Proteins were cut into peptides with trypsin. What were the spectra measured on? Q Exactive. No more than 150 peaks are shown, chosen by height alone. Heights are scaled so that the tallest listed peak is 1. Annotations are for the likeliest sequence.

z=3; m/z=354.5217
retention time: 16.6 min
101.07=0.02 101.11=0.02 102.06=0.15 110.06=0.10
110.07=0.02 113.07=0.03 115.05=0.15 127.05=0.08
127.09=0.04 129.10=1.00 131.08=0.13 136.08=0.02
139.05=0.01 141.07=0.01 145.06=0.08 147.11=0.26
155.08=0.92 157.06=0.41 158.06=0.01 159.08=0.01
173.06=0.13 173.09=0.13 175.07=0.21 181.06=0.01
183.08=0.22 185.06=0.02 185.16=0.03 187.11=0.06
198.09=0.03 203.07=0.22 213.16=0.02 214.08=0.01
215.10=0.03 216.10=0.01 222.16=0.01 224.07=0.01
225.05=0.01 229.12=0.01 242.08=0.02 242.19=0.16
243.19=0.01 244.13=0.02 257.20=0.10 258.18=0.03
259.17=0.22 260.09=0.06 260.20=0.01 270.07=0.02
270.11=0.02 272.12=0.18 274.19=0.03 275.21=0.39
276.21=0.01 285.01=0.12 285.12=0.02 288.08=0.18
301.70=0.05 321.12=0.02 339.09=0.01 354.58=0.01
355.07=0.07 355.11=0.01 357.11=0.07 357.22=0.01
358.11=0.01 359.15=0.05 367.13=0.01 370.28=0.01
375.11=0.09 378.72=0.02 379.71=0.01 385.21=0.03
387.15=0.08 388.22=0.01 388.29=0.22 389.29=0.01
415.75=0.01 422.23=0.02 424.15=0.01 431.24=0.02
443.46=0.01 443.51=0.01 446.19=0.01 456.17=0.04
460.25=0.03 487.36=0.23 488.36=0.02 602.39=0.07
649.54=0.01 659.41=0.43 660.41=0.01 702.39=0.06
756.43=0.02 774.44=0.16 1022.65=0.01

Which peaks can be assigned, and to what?
147.11 [y1 +K] | 275.21 [y2 +K] | 388.29 [y3 +I] | 487.36 [y4 +V] | 602.39 [y5 +D] | 301.70 [y5 2+] | 659.41 [y6 +G] | 774.44 [y7 +D] | 431.24 [y8 2+ +S] | 129.10 [y1-H2O] | 257.20 [y2-H2O] | 258.18 [y2-NH3] | 756.43 [y7-H2O] | 378.72 [y7-H2O 2+] | 422.23 [y8-H2O 2+] | 183.08 [b2-H2O] | 270.11 [b3-H2O] | 102.06 [a1] | 173.09 [a2] | 242.08 [internal-SDG-H2O] | 260.09 [internal-SDG] | 272.12 [internal-GDV] | 288.08 [internal-DGD] | 375.11 [internal-SDGD] | 385.21 [internal-GDVI] | 387.15 [internal-DGDV] | 101.11 [imm. K] | 276.21 [y2 13C] | 389.29 [y3 13C] | 488.36 [y4 13C] | 660.41 [y6 13C]

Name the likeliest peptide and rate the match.
EASDGDVIKK
Certainty: very high, 99%
Close rivals: n/a